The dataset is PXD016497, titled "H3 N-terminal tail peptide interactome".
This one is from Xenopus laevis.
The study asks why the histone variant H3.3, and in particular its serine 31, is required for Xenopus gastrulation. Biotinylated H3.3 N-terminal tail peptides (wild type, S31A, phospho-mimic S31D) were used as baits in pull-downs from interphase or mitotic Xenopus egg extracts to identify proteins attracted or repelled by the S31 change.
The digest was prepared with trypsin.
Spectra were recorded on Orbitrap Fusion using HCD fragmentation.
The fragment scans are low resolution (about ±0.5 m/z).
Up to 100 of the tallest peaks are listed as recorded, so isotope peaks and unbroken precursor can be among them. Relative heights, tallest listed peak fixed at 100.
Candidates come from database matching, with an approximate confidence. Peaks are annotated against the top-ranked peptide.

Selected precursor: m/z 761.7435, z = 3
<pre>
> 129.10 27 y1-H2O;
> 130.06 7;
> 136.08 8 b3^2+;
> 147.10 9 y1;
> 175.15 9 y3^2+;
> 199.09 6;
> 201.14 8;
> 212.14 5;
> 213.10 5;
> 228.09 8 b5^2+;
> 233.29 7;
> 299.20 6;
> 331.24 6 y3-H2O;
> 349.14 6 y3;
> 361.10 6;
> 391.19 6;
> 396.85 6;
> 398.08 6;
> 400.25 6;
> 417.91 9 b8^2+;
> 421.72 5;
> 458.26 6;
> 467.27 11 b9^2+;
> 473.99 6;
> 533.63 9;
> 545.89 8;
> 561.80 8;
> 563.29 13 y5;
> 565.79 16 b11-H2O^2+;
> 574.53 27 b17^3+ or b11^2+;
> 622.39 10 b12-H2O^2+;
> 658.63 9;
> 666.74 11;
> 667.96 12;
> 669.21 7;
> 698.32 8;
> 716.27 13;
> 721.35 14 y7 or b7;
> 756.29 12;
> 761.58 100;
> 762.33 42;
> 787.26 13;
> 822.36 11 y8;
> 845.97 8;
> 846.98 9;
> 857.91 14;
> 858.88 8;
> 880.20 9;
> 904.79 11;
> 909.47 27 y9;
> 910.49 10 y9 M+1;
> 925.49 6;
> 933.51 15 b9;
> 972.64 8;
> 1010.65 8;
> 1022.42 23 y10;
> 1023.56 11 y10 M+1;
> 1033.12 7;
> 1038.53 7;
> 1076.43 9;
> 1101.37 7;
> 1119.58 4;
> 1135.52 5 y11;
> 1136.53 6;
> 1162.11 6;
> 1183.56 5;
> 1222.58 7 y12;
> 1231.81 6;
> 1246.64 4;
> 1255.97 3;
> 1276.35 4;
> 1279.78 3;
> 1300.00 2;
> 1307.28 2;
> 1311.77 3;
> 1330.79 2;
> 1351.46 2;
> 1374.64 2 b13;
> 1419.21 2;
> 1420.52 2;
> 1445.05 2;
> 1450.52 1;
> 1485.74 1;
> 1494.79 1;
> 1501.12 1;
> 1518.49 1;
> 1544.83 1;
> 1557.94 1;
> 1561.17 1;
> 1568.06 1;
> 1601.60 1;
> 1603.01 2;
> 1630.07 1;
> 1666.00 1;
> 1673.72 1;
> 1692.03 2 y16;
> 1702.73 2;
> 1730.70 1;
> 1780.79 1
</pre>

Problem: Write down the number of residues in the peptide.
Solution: Its length is 22 residues.

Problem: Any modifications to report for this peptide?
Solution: No modification to report.

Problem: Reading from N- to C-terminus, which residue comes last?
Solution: Lysine, symbol K.

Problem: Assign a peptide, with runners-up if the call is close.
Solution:
* AAKPSHELVQSLISTSATIDSK	firm